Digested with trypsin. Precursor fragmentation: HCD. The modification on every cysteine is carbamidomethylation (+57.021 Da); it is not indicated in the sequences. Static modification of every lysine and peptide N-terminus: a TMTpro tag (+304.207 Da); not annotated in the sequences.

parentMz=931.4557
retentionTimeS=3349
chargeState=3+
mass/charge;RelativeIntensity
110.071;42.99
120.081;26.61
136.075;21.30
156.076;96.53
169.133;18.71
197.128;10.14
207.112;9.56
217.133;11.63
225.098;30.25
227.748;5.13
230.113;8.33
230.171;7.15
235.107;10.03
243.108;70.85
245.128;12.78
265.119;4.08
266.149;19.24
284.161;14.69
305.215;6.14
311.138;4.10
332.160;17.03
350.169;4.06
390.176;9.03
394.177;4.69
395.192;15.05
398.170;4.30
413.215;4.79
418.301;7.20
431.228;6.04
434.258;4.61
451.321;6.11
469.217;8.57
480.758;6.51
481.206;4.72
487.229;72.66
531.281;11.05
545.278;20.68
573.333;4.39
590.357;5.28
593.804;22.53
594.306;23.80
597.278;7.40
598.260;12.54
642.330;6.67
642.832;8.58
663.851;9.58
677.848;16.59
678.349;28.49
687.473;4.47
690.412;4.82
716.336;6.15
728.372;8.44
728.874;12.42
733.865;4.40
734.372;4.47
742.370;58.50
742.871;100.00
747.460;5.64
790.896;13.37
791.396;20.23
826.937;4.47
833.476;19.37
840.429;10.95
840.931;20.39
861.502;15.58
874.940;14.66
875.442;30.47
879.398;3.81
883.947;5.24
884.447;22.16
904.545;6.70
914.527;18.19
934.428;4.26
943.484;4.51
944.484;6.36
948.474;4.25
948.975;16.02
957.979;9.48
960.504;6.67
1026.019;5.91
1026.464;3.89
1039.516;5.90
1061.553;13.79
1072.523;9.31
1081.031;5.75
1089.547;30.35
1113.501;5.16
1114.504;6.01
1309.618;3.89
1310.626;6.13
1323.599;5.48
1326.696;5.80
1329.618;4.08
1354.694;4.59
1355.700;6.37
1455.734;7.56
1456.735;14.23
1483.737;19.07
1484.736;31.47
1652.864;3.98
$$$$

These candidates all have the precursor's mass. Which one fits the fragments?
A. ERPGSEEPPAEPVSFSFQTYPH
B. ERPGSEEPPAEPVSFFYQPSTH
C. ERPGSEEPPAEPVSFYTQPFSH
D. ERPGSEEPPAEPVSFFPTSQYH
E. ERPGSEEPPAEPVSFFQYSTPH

C (ERPGSEEPPAEPVSFYTQPFSH). Match counts for b and y ions: 20 for A, 20 for B, 24 for C, 20 for D and 20 for E.

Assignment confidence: 99%
Matched peaks: immonium H (110.071); immonium F (120.081); immonium Y (136.075); y1 (156.076); int PV-CO (169.133); int PV (197.128); int SF-CO (207.112); int PF-CO (217.133); y2-H2O (225.098); int TQ (230.113); int SF (235.107); y2 (243.108); int PF (245.128); int YT (265.119); int PPA (266.149); int PVS (284.161); cleaved tag (305.215); int FY (311.138); int PFS (332.160); y3 (390.176); int EPPA (395.192); int SFY (398.170); int PVSF (431.228); b1 (434.258); y4-H2O (469.217); b6++ (480.758); y4 (487.229); b7++ (545.278); b2-NH3 (573.333); b2 (590.357); b8++ (593.804); b8++ isotope (594.306); y5-H2O (597.278); y5-NH3 (598.260); b9++ (642.330); b9++ isotope (642.832); b10++ (677.848); y6 (716.336); b11++ (742.370); b11++ isotope (742.871); b12++ (790.896); b12++ isotope (791.396); b13++ (840.429); b13++ isotope (840.931); b14-H2O++ (874.940); b14-H2O++ isotope (875.442); y7 (879.398); b14++ (883.947); b6-NH3 (943.484); b15-H2O++ (948.474); b15-NH3++ (948.975); b6 (960.504); y8 (1026.464); a7 (1061.553); b7-NH3 (1072.523); b17-NH3++ (1081.031); b7 (1089.547); y9 (1113.501); y9 isotope (1114.504); y11 (1309.618); b21-NH3++ (1310.626); a10 (1326.696); b10 (1354.694); b10 isotope (1355.700); a11 (1455.734); b11 (1483.737); b11 isotope (1484.736)